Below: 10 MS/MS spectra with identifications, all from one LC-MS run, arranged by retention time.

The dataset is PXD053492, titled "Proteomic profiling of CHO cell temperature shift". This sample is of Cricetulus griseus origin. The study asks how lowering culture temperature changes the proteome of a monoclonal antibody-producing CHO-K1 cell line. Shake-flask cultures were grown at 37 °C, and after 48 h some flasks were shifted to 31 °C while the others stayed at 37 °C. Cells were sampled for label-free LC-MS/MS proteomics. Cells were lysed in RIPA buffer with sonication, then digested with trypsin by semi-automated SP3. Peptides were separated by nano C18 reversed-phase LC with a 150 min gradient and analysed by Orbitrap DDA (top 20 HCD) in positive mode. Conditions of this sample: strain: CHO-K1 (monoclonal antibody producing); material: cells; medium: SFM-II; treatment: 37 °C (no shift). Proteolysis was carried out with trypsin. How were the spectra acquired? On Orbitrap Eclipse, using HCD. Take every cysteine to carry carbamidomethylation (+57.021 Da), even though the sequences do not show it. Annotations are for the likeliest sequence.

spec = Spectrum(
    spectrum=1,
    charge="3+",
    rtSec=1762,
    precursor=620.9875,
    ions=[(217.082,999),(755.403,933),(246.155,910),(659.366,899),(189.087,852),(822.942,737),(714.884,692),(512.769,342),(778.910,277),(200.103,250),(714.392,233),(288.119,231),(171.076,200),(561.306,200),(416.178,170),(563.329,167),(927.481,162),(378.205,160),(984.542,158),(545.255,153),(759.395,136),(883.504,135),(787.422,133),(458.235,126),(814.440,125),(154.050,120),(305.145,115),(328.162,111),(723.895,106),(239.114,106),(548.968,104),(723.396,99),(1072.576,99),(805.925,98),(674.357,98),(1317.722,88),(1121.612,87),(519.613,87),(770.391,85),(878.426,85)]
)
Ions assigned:
  246.16 y2
  458.24 y4
  755.40 y7
  378.21 y7++
  883.50 y8
  984.54 y9
  1121.61 y10
  561.31 y10++
  1317.72 y12
  659.37 y12++
  723.40 y13++
  787.42 y14++
  822.94 y15++
  548.97 y15+++
  217.08 b2
  288.12 b3
  416.18 b4
  714.39 y13-H2O++
  714.88 y13-NH3++
  778.91 y14-NH3++
  189.09 a2
  200.10 AQ internal
  239.11 HT internal
  328.16 AQQ internal
  563.33 PVHTK internal
  723.90 y13++ isotope
Best hit: SEAQQPVHTKPLSPDAR
Confidence: firm, 99%
Modifications: none

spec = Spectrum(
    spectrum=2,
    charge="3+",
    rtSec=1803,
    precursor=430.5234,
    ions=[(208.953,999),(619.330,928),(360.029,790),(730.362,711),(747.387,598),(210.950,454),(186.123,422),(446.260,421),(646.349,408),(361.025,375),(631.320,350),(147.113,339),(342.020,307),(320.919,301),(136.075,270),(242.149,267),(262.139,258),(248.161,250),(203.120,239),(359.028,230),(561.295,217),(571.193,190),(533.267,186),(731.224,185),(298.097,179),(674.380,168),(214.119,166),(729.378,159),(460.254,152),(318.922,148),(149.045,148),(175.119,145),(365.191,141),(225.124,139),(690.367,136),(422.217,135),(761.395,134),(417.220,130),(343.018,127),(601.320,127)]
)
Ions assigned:
  147.11 y1
  262.14 y2
  446.26 y4
  298.10 b2
  571.19 b5
  731.22 b6
Best hit: CHSGECIALDK
Confidence: good, 90%
Modifications: only the fixed ones

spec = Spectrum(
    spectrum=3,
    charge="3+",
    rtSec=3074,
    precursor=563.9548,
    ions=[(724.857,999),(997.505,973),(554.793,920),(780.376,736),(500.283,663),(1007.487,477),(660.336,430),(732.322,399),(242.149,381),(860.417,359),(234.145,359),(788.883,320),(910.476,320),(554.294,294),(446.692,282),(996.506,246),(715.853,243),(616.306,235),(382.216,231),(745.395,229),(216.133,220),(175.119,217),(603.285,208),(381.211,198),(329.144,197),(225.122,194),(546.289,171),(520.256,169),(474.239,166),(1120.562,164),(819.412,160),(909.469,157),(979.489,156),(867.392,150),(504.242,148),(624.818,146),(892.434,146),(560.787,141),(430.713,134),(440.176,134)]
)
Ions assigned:
  175.12 y1
  474.24 y4
  603.29 y5
  732.32 y6
  860.42 y7
  430.71 y7++
  1007.49 y8
  504.24 y8++
  1120.56 y9
  560.79 y9++
  624.82 y10++
  660.34 y11++
  724.86 y12++
  788.88 y13++
  242.15 b2
  616.31 y10-NH3++
  715.85 y12-H2O++
  780.38 y13-NH3++
  225.12 b2-NH3
  329.14 QEA internal
Best hit: LQEAQLFKEEGNQR
Confidence: firm, 99%
Modifications: none

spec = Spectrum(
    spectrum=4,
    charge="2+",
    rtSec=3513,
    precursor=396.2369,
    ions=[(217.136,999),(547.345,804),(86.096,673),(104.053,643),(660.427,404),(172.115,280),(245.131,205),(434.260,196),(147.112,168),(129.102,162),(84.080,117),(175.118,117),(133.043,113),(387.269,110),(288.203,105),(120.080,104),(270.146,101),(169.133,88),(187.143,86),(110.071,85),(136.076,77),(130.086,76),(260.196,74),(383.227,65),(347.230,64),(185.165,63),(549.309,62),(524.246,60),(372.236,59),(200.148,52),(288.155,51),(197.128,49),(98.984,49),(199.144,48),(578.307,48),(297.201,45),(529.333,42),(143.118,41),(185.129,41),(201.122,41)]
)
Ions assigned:
  147.11 y1
  260.20 y2
  347.23 y3
  434.26 y4
  547.35 y5
  660.43 y6
  245.13 b2
  129.10 y1-H2O
  130.09 y1-NH3
  529.33 y5-H2O
  217.14 a2
  201.12 LS internal
  270.15 LSS-H2O internal
  288.16 LSS internal
  84.08 imm(K-NH3)
  86.10 imm(L/I)
  104.05 imm(M)
Best hit: MLLSSIK
Confidence: firm, 99%
Modifications: none

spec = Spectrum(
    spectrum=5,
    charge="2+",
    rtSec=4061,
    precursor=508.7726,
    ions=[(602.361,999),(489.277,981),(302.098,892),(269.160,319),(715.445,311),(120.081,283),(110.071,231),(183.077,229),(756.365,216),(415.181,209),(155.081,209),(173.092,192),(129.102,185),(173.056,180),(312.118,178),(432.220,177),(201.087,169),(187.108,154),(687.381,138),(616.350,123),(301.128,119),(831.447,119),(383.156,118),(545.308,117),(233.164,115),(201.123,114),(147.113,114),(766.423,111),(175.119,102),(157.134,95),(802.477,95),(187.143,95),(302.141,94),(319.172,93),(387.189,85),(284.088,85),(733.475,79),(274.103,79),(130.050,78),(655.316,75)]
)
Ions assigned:
  175.12 y1
  319.17 y3
  489.28 y5
  602.36 y6
  715.45 y7
  173.06 b2
  302.10 b3
  415.18 b4
  284.09 b3-H2O
  274.10 a3
  387.19 a4
  201.12 LS internal
Best hit: DGEIIGLSGR
Confidence: firm, 99%
Modifications: none

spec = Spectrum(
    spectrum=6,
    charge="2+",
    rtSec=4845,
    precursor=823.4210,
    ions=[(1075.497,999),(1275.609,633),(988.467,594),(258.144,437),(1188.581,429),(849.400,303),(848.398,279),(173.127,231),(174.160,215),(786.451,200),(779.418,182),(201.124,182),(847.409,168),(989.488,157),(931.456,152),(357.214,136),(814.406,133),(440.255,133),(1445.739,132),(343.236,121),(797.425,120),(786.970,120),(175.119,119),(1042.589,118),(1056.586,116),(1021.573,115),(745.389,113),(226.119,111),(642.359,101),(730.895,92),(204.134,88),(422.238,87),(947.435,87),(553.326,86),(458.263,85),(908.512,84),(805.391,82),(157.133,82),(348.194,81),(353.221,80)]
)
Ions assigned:
  175.12 y1
  745.39 y6
  931.46 y8
  988.47 y9
  1075.50 y10
  1188.58 y11
  1275.61 y12
  1445.74 y14
  201.12 b2
  258.14 b3
  458.26 b5
  353.22 b4-H2O
  440.26 b5-H2O
  553.33 b6-H2O
  173.13 a2
  814.41 precursor-H2O++
Best hit: SLGLSLSGGEQEEALR
Confidence: firm, 99%
Modifications: none

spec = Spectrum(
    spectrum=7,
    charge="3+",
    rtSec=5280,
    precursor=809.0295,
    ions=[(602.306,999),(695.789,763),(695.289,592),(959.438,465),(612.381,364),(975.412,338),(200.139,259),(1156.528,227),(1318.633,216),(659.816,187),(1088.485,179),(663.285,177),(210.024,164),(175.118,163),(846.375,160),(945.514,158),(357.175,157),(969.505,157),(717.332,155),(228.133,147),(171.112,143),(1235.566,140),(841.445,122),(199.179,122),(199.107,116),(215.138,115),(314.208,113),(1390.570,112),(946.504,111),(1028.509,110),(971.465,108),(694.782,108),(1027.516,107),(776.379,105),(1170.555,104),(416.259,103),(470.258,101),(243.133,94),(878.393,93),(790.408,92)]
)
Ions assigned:
  175.12 y1
  602.31 y5
  717.33 y6
  846.38 y7
  975.41 y8
  1235.57 y10
  199.11 b2
  171.11 a2
Best hit: TPSGAEKPDFCFLEEDPGICR
Confidence: good, 90%
Modifications: only the fixed ones

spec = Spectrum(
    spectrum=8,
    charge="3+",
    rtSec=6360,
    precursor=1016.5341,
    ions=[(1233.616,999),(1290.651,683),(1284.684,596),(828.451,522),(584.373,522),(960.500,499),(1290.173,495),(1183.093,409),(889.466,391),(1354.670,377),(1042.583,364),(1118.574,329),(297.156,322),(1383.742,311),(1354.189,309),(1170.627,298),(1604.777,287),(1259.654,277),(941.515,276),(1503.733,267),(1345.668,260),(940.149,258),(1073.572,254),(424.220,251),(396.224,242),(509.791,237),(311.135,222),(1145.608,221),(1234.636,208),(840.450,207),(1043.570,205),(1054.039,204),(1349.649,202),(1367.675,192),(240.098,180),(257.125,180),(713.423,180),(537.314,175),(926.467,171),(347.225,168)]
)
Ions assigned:
  509.79 y9++
  926.47 y17++
  1054.04 y20++
  1118.57 y21++
  1183.09 y22++
  1233.62 y23++
  1290.17 y24++
  1354.19 y25++
  1345.67 y25-NH3++
Best hit: VLQQLTEEAALDEASGFNIPVEPAPRPR
Confidence: good, 90%
Modifications: none

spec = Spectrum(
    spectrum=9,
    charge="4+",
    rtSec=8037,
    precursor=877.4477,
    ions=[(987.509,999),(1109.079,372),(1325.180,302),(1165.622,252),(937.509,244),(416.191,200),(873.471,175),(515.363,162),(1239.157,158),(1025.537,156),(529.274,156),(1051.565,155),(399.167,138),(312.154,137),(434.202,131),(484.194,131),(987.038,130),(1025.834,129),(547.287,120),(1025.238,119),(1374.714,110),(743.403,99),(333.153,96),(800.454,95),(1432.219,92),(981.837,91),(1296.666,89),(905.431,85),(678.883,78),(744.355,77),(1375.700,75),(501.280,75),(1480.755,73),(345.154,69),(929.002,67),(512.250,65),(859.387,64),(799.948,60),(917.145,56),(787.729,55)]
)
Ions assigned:
  515.36 y4
  678.88 y11++
  743.40 y12++
  799.95 y13++
  873.47 y14++
  937.51 y15++
  987.04 y16++
  1051.57 y17++
  1109.08 y18++
  1165.62 y19++
  1239.16 y20++
  1296.67 y21++
  1325.18 y22++
  1374.71 y23++
  1432.22 y24++
  1480.76 y25++
  987.51 y25+++
  333.15 b3
  434.20 b4
  547.29 b5
  929.00 y15-NH3++
  416.19 b4-H2O
  529.27 b5-H2O
  312.15 PDV internal
  800.45 y13++ isotope
Best hit: ANFTLPDVGDFLDEVQFIELQREEADKLVR
Confidence: firm, 99%
Modifications: none

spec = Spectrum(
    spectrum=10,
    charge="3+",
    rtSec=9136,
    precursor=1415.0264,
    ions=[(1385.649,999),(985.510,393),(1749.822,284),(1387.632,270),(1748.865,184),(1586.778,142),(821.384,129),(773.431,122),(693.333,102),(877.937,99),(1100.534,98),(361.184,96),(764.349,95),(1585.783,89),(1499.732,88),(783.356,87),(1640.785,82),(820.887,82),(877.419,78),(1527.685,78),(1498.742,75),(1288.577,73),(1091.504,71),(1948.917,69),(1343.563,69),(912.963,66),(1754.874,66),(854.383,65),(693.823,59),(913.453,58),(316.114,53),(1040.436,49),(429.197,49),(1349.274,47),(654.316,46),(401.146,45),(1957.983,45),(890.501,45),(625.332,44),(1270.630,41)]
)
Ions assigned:
  361.18 y3
  773.43 y6
  985.51 y8
  1100.53 y9
  1288.58 y11
  1385.65 y12
  693.33 y12++
  1498.74 y13
  1585.78 y14
  1748.87 y15
  1948.92 y17
  654.32 b5
  783.36 b6
  854.38 b7
  1343.56 b12
  1527.69 b14
  1640.79 b15
  316.11 ADE internal
  401.15 PGMD internal
  429.20 LADE internal
  625.33 PDWLI internal
  1586.78 y14 isotope
Best hit: VLYDYEAADSSELALLADELITVYSLPGMDPDWLIGER
Confidence: good, 90%
Modifications: none